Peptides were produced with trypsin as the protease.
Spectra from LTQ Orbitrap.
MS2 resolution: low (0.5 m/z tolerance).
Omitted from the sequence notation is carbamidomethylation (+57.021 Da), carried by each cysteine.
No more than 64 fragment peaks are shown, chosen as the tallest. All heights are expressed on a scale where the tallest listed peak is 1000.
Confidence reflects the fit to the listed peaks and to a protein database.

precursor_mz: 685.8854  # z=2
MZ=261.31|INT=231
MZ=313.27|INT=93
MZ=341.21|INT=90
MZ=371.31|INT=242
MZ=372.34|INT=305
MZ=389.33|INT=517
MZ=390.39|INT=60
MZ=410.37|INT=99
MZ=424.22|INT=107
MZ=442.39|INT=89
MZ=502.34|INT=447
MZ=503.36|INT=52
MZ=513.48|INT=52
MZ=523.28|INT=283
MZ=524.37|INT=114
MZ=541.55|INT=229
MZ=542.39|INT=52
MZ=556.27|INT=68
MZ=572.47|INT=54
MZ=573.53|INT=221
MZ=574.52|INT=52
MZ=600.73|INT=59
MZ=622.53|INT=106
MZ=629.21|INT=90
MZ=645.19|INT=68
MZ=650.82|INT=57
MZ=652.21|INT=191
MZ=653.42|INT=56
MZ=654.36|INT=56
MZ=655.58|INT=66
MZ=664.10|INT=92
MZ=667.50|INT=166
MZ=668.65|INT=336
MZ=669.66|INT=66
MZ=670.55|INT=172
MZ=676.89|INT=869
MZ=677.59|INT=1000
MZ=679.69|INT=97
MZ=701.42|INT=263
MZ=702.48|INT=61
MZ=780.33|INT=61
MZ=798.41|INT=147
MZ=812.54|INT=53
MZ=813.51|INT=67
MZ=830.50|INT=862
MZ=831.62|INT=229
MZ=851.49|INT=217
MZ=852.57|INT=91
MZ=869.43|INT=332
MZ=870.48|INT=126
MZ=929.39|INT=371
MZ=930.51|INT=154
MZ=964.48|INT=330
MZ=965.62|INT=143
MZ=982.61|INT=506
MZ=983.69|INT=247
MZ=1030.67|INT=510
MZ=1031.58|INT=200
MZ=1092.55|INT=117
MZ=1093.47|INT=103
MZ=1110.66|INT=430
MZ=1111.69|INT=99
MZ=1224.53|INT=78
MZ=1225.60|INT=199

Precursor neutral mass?
With 1.00728 as the proton mass, (m/z − 1.00728) × 2 = 1369.756 Da.

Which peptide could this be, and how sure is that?
LGGLTVEQAIQNK, high

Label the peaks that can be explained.
y(2) 261.31
y(3) 389.33
y(4) 502.34
y(5) 573.53
y(6) 701.42
y(7) 830.50
y(8) 929.39
y(9) 1030.67
y(10)(2+) 572.47
b(4) 341.21
b(5) 442.39
b(6) 541.55
b(7) 670.55
b(8) 798.41
b(9) 869.43
b(10) 982.61
b(11) 1110.66
b(12) 1224.53
y(3)-H2O 371.31
y(5)-NH3 556.27
y(7)-H2O 812.54
y(7)-NH3 813.51
b(5)-H2O 424.22
b(6)-H2O 523.28
b(8)-H2O 780.33
b(9)-H2O 851.49
b(11)-H2O 1092.55
a(4) 313.27
a(6) 513.48
p-H2O(2+) 676.89
y(3) isotope 390.39
y(4) isotope 503.36
b(6)-H2O isotope 524.37
b(6) isotope 542.39
y(5) isotope 574.52
y(6) isotope 702.48
y(7) isotope 831.62
b(9)-H2O isotope 852.57
b(9) isotope 870.48
y(8) isotope 930.51
b(10) isotope 983.69
y(9) isotope 1031.58
b(11) isotope 1111.69

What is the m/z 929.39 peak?
m/z 929.39 corresponds to y(8), i.e. the last 8 residues (VEQAIQNK), charge 1+.